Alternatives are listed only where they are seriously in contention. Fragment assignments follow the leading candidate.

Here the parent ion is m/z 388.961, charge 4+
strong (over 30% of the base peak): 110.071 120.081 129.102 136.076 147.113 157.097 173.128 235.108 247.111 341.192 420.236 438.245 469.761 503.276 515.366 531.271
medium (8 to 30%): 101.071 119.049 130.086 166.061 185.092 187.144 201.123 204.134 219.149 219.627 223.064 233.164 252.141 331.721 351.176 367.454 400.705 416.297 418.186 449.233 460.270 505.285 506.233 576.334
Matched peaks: Imm-Q at 101.071 | Imm-H at 110.071 | Imm-F at 120.081 | y1-18 at 129.102 | y1-17 at 130.086 | y1 at 147.113 | a2 at 157.097 | b2 at 185.092 | y2 at 204.134 | y4(2+) at 219.627 | y3 at 341.192 | b7(2+) at 400.705 | y4-18 at 420.236 | y4 at 438.245
Likeliest peptide: SPSRPFQTTIPHGK (good)
PTMs: none; Formula: C69H109N21O20; Explained intensity: 43%; Bond coverage: 6 of 13; From protein: Syntaxin-binding protein 5-like (STXBP5L, Q9Y2K9); Location: 281-294; Measured neutral mass: 1551.815 Da; Order not fixed by the main ion series: S1-P2, S3-Q7, T8-I10

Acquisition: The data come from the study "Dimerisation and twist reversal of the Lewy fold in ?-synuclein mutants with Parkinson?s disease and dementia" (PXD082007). Organism of origin: Homo sapiens. Sample conditions: material: brain; extract: sarkosyl-insoluble fraction; method: label-free LC-MS/MS, Q Exactive Plus. The sample was digested using trypsin. The method of fragmentation was HCD.